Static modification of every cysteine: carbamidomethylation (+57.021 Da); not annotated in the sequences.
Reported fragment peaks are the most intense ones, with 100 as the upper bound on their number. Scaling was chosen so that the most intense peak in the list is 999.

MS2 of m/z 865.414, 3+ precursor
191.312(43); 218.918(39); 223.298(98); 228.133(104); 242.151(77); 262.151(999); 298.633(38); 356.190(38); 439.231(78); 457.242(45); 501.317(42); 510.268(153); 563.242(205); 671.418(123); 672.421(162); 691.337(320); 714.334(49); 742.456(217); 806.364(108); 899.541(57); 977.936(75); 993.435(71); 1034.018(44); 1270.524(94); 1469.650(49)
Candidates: {"[Carbamyl]-AIQTALHSFIAQYDWDKGEDSR": "40%", "another sequence or form": "60%"}
Matched peaks: b2 228.133, internal-IQ 242.151, y2 262.151, b3 356.190, b4-H2O 439.231, b4 457.242, b5-H2O 510.268, y5 563.242, y6 691.337, y7 806.364, y10 1270.524, y12 1469.650

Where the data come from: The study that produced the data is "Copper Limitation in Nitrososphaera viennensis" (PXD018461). The sample comes from Nitrososphaera viennensis EN76. Recorded for this sample: strain: EN76; material: cells; treatment: copper limitation (TETA chelator); time: 13 days; extract: TRIzol protein extract. Digest: trypsin. For these measurements the instrument was Q Exactive Plus. Processing: isotope clusters collapsed and converted to charge 1; other peaks left as measured.